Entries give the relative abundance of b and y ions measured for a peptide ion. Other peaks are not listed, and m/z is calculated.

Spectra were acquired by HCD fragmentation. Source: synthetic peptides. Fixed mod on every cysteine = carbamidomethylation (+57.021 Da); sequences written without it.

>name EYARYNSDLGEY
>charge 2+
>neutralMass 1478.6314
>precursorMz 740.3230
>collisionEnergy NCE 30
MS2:
182.081|75 = y1
293.113|58 = b2
311.124|3 = y2
368.145|10 = y3
481.229|4 = y4
500.212|7 = b8(2+)
520.251|9 = b4
585.265|7 = b10(2+)
683.315|4 = b5
797.358|12 = b6
884.390|9 = b7
999.417|100 = b8
1112.501|47 = b9
1169.522|60 = b10
1187.533|8 = y10
1298.565|32 = b11
END

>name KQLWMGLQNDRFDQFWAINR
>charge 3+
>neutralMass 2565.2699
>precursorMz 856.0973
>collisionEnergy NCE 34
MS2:
175.119|74 = y1
257.161|19 = b2
289.162|6 = y2
370.245|20 = b3
402.246|7 = y3
473.283|17 = y4
659.362|14 = y5
676.847|48 = y10(2+)
687.365|8 = b5
734.360|7 = y11(2+)
791.381|9 = y12(2+)
806.431|6 = y6
911.953|7 = y14(2+)
934.489|54 = y7
940.464|77 = y15(2+)
954.465|6 = b15(2+)
1005.984|90 = y16(2+)
1049.516|12 = y8
1099.023|94 = y17(2+)
1155.565|100 = y18(2+)
1219.595|29 = y19(2+)
END

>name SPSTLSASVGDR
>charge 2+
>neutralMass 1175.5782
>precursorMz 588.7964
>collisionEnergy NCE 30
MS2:
175.119|9 = y1
185.092|30 = b2
272.124|10 = b3
347.167|10 = y3
373.172|13 = b4
446.236|7 = y4
486.256|10 = b5
533.268|23 = y5
545.280|30 = y11(2+)
573.288|6 = b6
604.305|32 = y6
691.337|100 = y7
804.421|45 = y8
887.447|30 = b10
905.469|29 = y9
992.501|42 = y10
END

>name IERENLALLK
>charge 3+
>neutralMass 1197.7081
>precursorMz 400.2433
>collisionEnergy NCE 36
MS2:
147.113|93 = y1
243.134|3 = b2
260.197|60 = y2
321.664|2 = b5(2+)
373.281|16 = y3
399.235|9 = b3
444.318|23 = y4
478.798|2 = y8(2+)
528.278|11 = b4
543.319|7 = y9(2+)
642.321|100 = b5
755.405|9 = b6
826.442|61 = b7
939.526|9 = b8
956.589|3 = y8
END

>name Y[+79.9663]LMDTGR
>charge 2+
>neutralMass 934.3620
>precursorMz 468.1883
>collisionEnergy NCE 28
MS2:
175.119|5 = y1
232.140|6 = y2
333.188|37 = y3
357.121|21 = b2
448.215|49 = y4
579.255|100 = y5
692.340|12 = y6
END

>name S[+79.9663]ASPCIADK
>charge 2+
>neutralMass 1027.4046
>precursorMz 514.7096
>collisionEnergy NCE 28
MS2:
147.113|25 = y1
239.043|19 = b2
262.140|16 = y2
326.075|15 = b3
333.177|15 = y3
352.176|25 = y6(2+)
395.692|15 = y7(2+)
446.261|7 = y4
606.292|14 = y5
703.344|100 = y6
790.376|21 = y7
END

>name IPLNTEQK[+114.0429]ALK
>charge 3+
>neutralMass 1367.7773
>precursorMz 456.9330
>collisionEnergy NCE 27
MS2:
147.113|18 = y1
211.144|15 = b2
260.197|11 = y2
324.228|2 = b3
331.234|16 = y3
351.219|2 = y5(2+)
438.271|9 = b4
466.264|2 = y7(2+)
519.783|2 = b8(2+)
523.285|5 = y8(2+)
539.319|10 = b5
573.372|21 = y4
579.828|9 = y9(2+)
628.354|100 = y10(2+)
668.361|7 = b6
701.430|20 = y5
796.420|4 = b7
830.473|5 = y6
931.521|8 = y7
1045.564|15 = y8
1109.595|2 = b9
1158.648|3 = y9
END

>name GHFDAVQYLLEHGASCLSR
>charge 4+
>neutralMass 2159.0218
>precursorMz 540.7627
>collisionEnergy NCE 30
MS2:
175.119|3 = y1
195.088|12 = b2
262.151|3 = y2
314.148|3 = b6(2+)
342.156|3 = b3
375.235|7 = y3
378.177|8 = b7(2+)
444.211|53 = y8(2+)
457.183|13 = b4
459.709|3 = b8(2+)
508.733|17 = y9(2+)
528.220|91 = b5
535.266|3 = y4
565.275|61 = y10(2+)
621.817|65 = y11(2+)
622.298|38 = y5
627.289|56 = b6
693.335|10 = y6
703.348|100 = y12(2+)
750.356|53 = y7
755.347|24 = b7
767.378|27 = y13(2+)
887.415|27 = y8
918.410|11 = b8
1016.458|13 = y9
1129.542|4 = y10
END

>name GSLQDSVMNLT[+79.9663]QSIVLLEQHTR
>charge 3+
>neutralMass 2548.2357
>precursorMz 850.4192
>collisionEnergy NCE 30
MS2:
145.061|9 = b2
175.119|23 = y1
258.145|15 = b3
276.167|14 = y2
386.203|14 = b4
413.226|16 = y3
448.751|25 = y7(2+)
498.285|11 = y8(2+)
501.230|14 = b5
541.284|41 = y4
588.262|16 = b6
670.327|73 = y5
687.331|23 = b7
783.411|100 = y6
809.422|18 = y13(2+)
866.443|35 = y14(2+)
896.495|98 = y7
931.963|84 = y15(2+)
981.498|21 = y16(2+)
995.563|87 = y8
1025.014|50 = y17(2+)
1082.527|58 = y18(2+)
1108.647|30 = y9
1195.679|47 = y10
1323.738|11 = y11
END

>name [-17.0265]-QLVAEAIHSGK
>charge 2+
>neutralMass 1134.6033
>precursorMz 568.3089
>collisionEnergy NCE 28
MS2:
147.113|14 = y1
204.134|16 = y2
225.123|8 = b2
291.166|51 = y3
324.192|95 = b3
371.198|9 = y7(2+)
395.229|48 = b4
406.717|79 = y8(2+)
428.225|54 = y4
456.251|57 = y9(2+)
524.271|30 = b5
541.309|39 = y5
595.309|31 = b6
612.346|87 = y6
708.393|5 = b7
741.389|78 = y7
812.426|100 = y8
845.452|13 = b8
911.495|9 = y9
932.484|8 = b9
989.505|6 = b10
END

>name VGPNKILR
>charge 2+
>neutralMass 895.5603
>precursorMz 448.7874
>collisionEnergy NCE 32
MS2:
157.097|4 = b2
175.119|8 = y1
288.203|6 = y2
322.216|4 = y5(2+)
361.732|1 = b7(2+)
370.742|49 = y6(2+)
399.253|100 = y7(2+)
401.287|14 = y3
529.382|13 = y4
609.372|1 = b6
643.425|15 = y5
740.478|10 = y6
797.499|11 = y7
END

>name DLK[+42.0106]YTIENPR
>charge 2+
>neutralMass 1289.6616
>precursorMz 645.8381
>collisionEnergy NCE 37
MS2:
175.119|9 = y1
229.118|11 = b2
272.172|20 = y2
386.215|16 = y3
399.224|43 = b3
515.257|17 = y4
628.341|21 = y5
729.389|72 = y6
892.452|100 = y7
1062.558|18 = y8
END